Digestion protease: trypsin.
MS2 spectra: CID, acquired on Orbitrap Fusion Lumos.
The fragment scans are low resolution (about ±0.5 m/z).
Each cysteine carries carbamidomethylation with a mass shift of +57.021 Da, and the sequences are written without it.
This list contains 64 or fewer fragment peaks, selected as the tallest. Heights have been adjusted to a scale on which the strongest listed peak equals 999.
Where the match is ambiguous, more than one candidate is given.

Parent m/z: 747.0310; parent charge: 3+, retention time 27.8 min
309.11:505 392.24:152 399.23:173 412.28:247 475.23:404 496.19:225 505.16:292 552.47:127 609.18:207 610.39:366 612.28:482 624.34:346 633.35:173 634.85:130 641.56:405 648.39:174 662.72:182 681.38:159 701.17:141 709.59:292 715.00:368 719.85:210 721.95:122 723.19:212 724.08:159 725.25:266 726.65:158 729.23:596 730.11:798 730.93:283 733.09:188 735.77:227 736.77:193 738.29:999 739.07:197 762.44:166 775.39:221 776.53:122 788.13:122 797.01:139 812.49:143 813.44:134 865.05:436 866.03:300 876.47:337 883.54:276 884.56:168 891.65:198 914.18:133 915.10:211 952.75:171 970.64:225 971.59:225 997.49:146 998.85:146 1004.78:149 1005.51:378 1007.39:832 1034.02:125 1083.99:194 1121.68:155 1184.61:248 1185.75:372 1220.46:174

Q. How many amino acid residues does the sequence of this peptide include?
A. 19 residues in total.

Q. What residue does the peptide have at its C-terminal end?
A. Arginine [R].

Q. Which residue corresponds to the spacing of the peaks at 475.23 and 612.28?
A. The gap is 137.05, which matches histidine (H), residue mass 137.06.

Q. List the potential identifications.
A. LINAVHNEETIETYHNEGR
Assignment confidence: 0.99
Lower-ranked matches: none

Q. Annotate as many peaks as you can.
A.
| m/z | ion |
|---|---|
| 1007.39 | y(17)^2+ |
| 612.28 | y(5) |
| 865.05 | y(14)^2+ |
| 475.23 | y(4) |
| 1005.51 | y(8) |
| 610.39 | y(10)^2+ |
| 876.47 | y(7) |
| 412.28 | b(4) |
| 775.39 | y(6) |
| 733.09 | b(13)^2+ |
| 648.39 | b(6) |
| 762.44 | b(7) |
| 1121.68 | b(10) |
| 1004.78 | b(17)^2+ |
| 552.47 | b(10)-H2O^2+ |
| 776.53 | y(6) 13C |

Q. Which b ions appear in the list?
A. b4, b6, b7, b10, b13 and b17.

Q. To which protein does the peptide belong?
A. Argininosuccinate synthase (argG, A0A9X5LSI5), residues 307 to 325.

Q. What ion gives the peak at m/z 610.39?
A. What appears at m/z 610.39 is y(10)^2+, namely the last 10 residues (TIETYHNEGR), charge 2+.

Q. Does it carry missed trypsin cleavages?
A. No missed sites.